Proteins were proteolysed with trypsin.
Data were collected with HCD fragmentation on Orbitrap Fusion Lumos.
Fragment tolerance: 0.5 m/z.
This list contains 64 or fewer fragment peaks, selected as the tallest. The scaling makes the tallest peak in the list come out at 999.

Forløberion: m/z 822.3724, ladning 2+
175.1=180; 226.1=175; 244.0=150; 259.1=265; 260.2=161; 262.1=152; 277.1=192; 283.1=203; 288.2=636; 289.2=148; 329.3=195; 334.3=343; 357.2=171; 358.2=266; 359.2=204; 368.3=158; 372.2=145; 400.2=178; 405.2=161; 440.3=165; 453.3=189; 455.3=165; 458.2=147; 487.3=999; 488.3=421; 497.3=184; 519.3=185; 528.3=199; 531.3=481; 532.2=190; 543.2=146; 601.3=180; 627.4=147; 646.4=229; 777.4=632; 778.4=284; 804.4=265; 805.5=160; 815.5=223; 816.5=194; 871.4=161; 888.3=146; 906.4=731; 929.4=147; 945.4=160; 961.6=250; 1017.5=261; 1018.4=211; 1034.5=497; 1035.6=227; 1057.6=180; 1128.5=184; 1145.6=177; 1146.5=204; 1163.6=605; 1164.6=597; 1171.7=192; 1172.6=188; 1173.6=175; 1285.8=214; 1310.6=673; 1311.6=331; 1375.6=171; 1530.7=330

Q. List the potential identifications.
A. IGYFEQEMDQDIR (99%)

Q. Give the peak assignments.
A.
906.4: y7
1310.6: y10
288.2: y2
777.4: y6
1163.6: y9
1034.5: y8
531.3: y4
334.3: b3
1311.6: y10 isotope
1530.7: y12
778.4: y6 isotope
1017.5: y8-NH3
646.4: y5
1035.6: y8 isotope
1018.4: y8-NH3 isotope
1146.5: y9-NH3
532.2: y4 isotope
453.3: a4
175.1: y1
1145.6: y9-H2O

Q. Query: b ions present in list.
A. b3.

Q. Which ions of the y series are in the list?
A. y1, y2, y4, y5, y6, y7, y8, y9, y10 and y12.

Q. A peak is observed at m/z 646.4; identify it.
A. That's y5 at m/z 646.4, in other words the last 5 residues (DQDIR), charge 1+.

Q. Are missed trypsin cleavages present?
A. Zero missed sites.